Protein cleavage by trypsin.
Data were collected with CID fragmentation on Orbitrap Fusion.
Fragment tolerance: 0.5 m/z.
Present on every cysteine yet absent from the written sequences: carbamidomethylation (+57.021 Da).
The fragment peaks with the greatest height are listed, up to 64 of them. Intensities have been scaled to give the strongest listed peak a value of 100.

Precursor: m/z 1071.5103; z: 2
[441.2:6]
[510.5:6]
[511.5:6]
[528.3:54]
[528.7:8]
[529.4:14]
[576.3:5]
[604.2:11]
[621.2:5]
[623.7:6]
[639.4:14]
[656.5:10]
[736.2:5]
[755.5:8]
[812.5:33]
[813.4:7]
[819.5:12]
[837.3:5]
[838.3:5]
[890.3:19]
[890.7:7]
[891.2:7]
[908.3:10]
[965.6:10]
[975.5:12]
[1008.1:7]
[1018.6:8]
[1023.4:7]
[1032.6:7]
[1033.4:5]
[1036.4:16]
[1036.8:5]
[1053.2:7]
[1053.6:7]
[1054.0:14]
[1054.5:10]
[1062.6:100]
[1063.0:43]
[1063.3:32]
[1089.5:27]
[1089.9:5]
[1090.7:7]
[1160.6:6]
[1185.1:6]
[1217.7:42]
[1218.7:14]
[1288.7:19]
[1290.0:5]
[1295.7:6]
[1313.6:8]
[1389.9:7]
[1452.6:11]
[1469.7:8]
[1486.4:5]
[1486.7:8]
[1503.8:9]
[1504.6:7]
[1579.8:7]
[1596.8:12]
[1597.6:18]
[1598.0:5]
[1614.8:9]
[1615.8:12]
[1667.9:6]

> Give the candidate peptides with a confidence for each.
QPYSYNTAGAGGYGVQPINGK, very high, 99%

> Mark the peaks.
y5 = 528.3 | b5-H2O = 621.2 | b5 or y6-NH3 = 639.4 | y6 = 656.5 | b6-NH3 = 736.2 | y7 = 755.5 | y8 = 812.5 | y8 isotope = 813.4 | b7-NH3 = 837.3 | b8-NH3 = 908.3 | y9 = 975.5 | y10 = 1032.6 | y10 isotope = 1033.4 | b10-NH3 = 1036.4 | b10 = 1053.6 | p-H2O++ = 1062.6 | y11 = 1089.5 | y12 = 1160.6 | y13 = 1217.7 | y13 isotope = 1218.7 | y14 = 1288.7 | b13-NH3 = 1313.6 | b15-NH3 = 1469.7 | y16 = 1503.8 | y16 isotope = 1504.6 | b16-H2O = 1596.8 | b16 = 1614.8

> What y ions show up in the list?
y5, y6, y7, y8, y9, y10, y11, y12, y13, y14 and y16.

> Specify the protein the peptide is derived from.
RRM domain-containing protein (AB1Y20_001594, A0AB34KE32), residues 82 to 102.